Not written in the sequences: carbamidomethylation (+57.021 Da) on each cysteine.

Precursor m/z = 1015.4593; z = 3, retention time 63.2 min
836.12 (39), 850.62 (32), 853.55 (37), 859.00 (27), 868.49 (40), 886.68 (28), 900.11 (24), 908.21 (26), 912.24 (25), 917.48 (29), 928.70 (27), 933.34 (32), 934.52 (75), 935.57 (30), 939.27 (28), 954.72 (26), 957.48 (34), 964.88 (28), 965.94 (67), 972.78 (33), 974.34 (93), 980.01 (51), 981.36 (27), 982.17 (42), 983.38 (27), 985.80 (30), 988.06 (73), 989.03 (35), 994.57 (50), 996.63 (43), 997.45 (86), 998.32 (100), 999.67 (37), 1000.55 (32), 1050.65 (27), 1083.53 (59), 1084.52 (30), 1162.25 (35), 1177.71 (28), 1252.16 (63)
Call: LEGNEEETFKPAIEQDMGSAEEAYAGTK
Reliability: tentative, 60%
Other possibilities: none found
Measured neutral mass: 3043.356 Da
Ions assigned: 934.52 [y18++] | 1083.53 [y11] | 868.49 [y8] | 850.62 [y16++] | 1084.52 [y11 13C] | 1177.71 [b10] | 939.27 [y9] | 981.36 [b17++]

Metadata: Digestion: trypsin. Spectra were acquired by CID fragmentation. MS2 resolution: low (0.5 m/z tolerance).